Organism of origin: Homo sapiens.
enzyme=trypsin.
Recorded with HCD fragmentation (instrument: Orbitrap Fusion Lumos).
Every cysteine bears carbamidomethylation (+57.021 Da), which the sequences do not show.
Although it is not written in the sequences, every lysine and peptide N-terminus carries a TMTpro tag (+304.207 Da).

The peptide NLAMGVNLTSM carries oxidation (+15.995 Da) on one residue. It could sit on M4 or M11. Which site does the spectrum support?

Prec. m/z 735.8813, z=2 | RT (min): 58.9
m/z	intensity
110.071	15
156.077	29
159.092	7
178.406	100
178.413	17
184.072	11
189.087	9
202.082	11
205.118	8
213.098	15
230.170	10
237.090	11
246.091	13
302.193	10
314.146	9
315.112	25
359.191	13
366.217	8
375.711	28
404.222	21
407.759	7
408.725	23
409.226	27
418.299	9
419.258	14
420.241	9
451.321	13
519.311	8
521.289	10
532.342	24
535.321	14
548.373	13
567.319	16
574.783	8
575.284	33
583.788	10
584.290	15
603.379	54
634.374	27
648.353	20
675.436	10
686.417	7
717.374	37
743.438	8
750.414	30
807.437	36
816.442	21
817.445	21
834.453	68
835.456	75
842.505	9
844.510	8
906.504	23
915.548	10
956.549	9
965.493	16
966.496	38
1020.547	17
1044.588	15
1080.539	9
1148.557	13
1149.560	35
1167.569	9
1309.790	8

site: M4 | peptide: NLAM[Oxidation]GVNLTSM. For b4 at 750.414, b5 at 807.437 and b6 at 906.504, M4 gives a match and placement on M11 gives none.

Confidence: 99%
What each peak is: 237.090 [y2]; 419.258 [b1]; 532.342 [b2]; 603.379 [b3]; 686.417 [b4-CH4SO]; 743.438 [b5-CH4SO]; 750.414 [b4]; 807.437 [b5]; 842.505 [b6-CH4SO]; 906.504 [b6]; 956.549 [b7-CH4SO]; 1020.547 [b7]